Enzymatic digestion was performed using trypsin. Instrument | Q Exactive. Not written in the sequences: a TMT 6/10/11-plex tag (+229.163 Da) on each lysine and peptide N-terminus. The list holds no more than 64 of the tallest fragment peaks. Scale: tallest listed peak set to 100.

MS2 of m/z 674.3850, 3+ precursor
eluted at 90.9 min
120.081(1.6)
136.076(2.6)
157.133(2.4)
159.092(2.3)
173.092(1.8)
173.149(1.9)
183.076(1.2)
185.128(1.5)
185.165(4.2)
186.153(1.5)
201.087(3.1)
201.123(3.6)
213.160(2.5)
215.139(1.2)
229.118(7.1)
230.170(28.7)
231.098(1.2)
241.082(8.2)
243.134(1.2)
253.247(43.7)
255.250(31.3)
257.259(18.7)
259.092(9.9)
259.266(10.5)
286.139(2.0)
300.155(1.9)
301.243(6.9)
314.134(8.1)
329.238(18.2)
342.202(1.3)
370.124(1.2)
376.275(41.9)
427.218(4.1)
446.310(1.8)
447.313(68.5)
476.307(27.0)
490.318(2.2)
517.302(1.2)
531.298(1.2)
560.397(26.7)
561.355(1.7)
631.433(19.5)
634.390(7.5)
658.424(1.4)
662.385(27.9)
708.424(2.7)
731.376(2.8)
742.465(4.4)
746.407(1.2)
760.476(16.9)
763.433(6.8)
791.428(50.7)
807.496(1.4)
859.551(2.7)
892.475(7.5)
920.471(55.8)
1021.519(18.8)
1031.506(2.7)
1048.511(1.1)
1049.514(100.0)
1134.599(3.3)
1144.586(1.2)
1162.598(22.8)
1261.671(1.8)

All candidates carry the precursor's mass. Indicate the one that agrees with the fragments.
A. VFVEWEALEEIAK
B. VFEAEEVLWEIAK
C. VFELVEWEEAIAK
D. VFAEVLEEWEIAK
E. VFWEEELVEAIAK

Candidate E, VFWEEELVEAIAK. b and y ions matched in the spectrum: 5 for A, 5 for B, 8 for C, 5 for D and 14 for E.

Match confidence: 0.99
Identified fragments: 1049.51 = b6 | 447.31 = y2 | 920.47 = b5 | 791.43 = b4 | 376.28 = y1 | 230.17 = tag ion | 662.39 = b3 | 476.31 = b2 | 560.40 = y3 | 1162.60 = b7 | 631.43 = y4 | 1021.52 = a6 | 329.24 = b1 | 760.48 = y5 | 259.09 = int. EE | 241.08 = int. EE-H2O | 892.48 = a5 | 634.39 = a3 | 229.12 = int. VE | 301.24 = a1 | 763.43 = a4 | 742.47 = y5-H2O | 185.17 = int. LV-CO | 201.12 = int. VE-CO | 1134.60 = a7 | 201.09 = int. EA | 859.55 = y6 | 1031.51 = b6-H2O | 213.16 = int. LV | 157.13 = int. AI-CO | 159.09 = immonium W | 300.16 = int. VEA | 173.09 = int. EA-CO | 1261.67 = b8 | 120.08 = immonium F | 185.13 = int. AI | 342.20 = int. ELV | 215.14 = int. EL-CO | 231.10 = int. EE-CO | 1144.59 = b7-H2O | 243.13 = int. EL | 183.08 = int. EA-H2O